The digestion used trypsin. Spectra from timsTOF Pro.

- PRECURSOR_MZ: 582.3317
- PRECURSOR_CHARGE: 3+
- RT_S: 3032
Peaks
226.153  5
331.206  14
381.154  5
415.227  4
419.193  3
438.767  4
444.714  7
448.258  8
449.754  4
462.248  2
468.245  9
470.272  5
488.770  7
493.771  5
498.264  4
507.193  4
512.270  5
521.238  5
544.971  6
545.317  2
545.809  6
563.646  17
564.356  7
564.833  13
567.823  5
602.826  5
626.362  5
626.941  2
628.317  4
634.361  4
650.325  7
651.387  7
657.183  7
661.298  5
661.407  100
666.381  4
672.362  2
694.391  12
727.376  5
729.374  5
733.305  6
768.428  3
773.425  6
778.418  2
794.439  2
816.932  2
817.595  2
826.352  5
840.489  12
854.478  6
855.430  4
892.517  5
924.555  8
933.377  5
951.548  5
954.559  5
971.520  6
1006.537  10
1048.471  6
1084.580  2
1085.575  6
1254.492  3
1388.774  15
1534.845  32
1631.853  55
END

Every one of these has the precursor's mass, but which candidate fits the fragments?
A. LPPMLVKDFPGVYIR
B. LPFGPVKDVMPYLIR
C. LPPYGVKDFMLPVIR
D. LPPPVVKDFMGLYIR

The answer is B.

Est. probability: 99%
Fragment annotation:
331.206 y5(2+)
415.227 b4
564.356 y4
567.823 y9(2+)
626.362 int(PFGPVK)
661.407 y5
694.391 y12(2+)
854.478 b8
1006.537 y8
1084.580 b10
1534.845 y13